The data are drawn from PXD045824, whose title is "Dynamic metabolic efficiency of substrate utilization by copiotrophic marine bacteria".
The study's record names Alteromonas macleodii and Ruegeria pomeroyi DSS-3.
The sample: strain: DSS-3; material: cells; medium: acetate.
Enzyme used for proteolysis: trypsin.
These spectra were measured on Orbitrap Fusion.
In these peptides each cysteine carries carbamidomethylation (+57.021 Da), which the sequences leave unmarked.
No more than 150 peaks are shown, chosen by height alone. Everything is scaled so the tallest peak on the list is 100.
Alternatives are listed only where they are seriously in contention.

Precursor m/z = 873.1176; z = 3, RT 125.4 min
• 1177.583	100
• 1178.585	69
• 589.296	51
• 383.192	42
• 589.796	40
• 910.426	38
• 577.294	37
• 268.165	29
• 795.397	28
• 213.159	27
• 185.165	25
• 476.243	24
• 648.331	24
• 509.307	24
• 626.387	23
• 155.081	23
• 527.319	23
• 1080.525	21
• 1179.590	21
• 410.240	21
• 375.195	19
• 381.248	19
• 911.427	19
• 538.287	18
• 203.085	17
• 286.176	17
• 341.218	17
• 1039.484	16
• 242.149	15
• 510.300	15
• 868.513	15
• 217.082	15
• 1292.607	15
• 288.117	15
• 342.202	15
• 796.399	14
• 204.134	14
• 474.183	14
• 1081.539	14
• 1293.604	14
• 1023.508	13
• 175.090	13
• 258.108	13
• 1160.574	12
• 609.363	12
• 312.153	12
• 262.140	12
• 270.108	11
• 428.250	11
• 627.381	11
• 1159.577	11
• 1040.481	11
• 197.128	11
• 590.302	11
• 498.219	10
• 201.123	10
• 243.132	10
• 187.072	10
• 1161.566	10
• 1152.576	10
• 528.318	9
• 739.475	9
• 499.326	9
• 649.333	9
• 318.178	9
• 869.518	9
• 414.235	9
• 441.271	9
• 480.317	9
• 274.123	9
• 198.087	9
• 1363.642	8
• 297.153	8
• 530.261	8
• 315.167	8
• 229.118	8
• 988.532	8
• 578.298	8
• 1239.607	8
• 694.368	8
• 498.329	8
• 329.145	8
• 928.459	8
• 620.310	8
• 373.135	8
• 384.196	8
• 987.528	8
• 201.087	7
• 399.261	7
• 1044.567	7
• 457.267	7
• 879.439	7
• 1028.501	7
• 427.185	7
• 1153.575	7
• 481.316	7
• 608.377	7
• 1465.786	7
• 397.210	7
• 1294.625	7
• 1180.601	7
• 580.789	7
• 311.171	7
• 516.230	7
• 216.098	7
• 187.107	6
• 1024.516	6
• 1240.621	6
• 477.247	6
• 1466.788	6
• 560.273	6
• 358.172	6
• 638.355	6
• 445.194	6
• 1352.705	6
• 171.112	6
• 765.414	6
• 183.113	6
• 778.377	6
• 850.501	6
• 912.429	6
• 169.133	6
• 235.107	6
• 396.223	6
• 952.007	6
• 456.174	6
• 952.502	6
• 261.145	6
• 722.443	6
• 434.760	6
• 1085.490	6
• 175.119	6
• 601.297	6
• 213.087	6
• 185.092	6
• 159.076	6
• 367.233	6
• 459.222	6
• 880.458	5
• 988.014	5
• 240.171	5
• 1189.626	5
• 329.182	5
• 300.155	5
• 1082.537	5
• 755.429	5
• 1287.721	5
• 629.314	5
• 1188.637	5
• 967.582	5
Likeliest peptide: VLQSVVIEVTDAADPGLDFATTGNGK - 0.99
Modifications: none
Formula: C114H185N29O41
Share of listed intensity explained: 71%
Backbone bonds with an ion: 21 of 25
Protein match: Na(+)-translocating NADH-quinone reductase subunit A (nqrA, Q5LLJ1)
Residues: 88-113
Organism: Ruegeria pomeroyi
Observed mass: 2616.331 Da
What each peak is: 204.13 y_2, 318.18 y_3, 375.20 y_4, 476.24 y_5, 577.29 y_6, 648.33 y_7, 795.40 y_8, 910.43 y_9, 1023.51 y_10, 1080.53 y_11, 1177.58 y_12, 589.30 y_12 2+, 1292.61 y_13, 1363.64 y_14, 213.16 b_2, 341.22 b_3, 428.25 b_4, 527.32 b_5, 626.39 b_6, 739.48 b_7, 868.51 b_8, 967.58 b_9, 187.11 y_2-NH3, 358.17 y_4-NH3, 459.22 y_5-NH3, 560.27 y_6-NH3, 778.38 y_8-NH3, 1159.58 y_12-H2O, 410.24 b_4-H2O, 509.31 b_5-H2O, 608.38 b_6-H2O, 609.36 b_6-NH3, 722.44 b_7-NH3, 850.50 b_8-H2O, 185.17 a_2, 499.33 a_5, 155.08 PG internal, 159.08 TG internal, 171.11 GL internal, 183.11 VT-H2O internal, 185.09 DP-CO internal, 187.07 DA internal, 198.09 QS-H2O internal, 201.12 VT internal, 213.09 DP internal, 216.10 QS internal, 217.08 TD internal, 229.12 EV internal, 242.15 LQ internal, 243.13 IE internal, 258.11 DAA internal, 268.17 PGL internal, 270.11 DPG internal, 286.18 SVV internal, 288.12 TDA internal, 297.15 QSV-H2O internal, 311.17 LQS-H2O internal, 315.17 QSV internal, 329.18 LQS internal, 342.20 VIE internal, 373.14 DAAD internal, 383.19 DPGL internal, 399.26 SVVI internal, 414.24 QSVV internal, 441.27 VVIE internal, 445.19 EVTD internal, 530.26 PGLDF internal, 601.30 PGLDFA internal, 384.20 DPGL internal iso1, 477.25 y_5 iso1, 528.32 b_5 iso1, 578.30 y_6 iso1, 589.80 y_12 2+ iso1, 590.30 y_12 2+ iso2, 649.33 y_7 iso1, 796.40 y_8 iso1, 869.52 b_8 iso1, 911.43 y_9 iso1, 912.43 y_9 iso2, 1024.52 y_10 iso1, 1160.57 y_12-H2O iso1, 1178.59 y_12 iso1, 1179.59 y_12 iso2, 1180.60 y_12 iso3, 1293.60 y_13 iso1
Likely co-fragmented peptide: AMAEQLAGRPVDLLICNAGVYLDK (3+, m/z 873.12): 203.09 b_2, 262.14 y_2, 274.12 b_3, 538.29 y_4, 765.41 y_7, 1039.48 y_9, 1152.58 y_10, 1239.61 b_12, 1352.71 b_13, 1465.79 b_14